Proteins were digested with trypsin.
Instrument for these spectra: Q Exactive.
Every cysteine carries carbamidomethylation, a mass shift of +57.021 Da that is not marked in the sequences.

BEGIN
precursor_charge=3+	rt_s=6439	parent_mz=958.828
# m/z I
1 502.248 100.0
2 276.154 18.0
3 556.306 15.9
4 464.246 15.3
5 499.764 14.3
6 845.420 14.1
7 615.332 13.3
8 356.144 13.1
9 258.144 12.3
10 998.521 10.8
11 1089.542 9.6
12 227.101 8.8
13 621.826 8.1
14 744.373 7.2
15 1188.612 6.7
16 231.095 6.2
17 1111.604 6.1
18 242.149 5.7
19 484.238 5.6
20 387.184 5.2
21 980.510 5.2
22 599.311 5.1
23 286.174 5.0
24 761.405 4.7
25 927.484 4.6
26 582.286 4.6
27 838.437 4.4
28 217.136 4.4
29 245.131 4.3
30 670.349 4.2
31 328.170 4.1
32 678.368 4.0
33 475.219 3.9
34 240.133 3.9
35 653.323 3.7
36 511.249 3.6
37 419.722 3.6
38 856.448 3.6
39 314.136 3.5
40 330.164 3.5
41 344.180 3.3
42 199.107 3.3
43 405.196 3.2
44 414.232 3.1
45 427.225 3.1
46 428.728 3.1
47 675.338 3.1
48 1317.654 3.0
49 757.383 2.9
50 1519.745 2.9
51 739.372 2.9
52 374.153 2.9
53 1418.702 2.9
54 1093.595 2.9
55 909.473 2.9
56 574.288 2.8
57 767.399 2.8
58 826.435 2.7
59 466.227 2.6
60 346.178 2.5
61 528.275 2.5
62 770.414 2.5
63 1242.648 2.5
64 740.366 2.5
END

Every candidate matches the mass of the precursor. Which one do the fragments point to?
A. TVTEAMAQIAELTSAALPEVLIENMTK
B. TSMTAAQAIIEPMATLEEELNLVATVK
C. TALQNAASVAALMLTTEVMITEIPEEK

C; TALQNAASVAALMLTTEVMITEIPEEK.

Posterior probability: 0.99
What each peak is:
- 199.107: internal-PE-CO
- 217.136: internal-LM-CO
- 227.101: internal-PE
- 231.095: internal-TE
- 242.149: internal-LQ
- 245.131: internal-LM
- 258.144: y2-H2O
- 276.154: y2
- 286.174: b3
- 328.170: internal-MLT-H2O
- 330.164: internal-TEV
- 344.180: internal-ITE
- 346.178: internal-MLT
- 356.144: internal-PEE
- 387.184: y3-H2O
- 405.196: y3
- 414.232: b4
- 427.225: internal-ALQN
- 475.219: internal-MITE
- 484.238: y4-H2O
- 502.248: y4
- 511.249: b5-NH3
- 528.275: b5
- 582.286: b6-NH3
- 599.311: b6
- 615.332: y5
- 653.323: b7-NH3
- 670.349: b7
- 739.372: b8-H2O
- 744.373: y6
- 757.383: b8
- 838.437: b9-H2O
- 845.420: y7
- 856.448: b9
- 909.473: b10-H2O
- 927.484: b10
- 980.510: b11-H2O
- 998.521: b11
- 1089.542: y9
- 1093.595: b12-H2O
- 1111.604: b12
- 1188.612: y10
- 1242.648: b13
- 1317.654: y11
- 1418.702: y12
- 1519.745: y13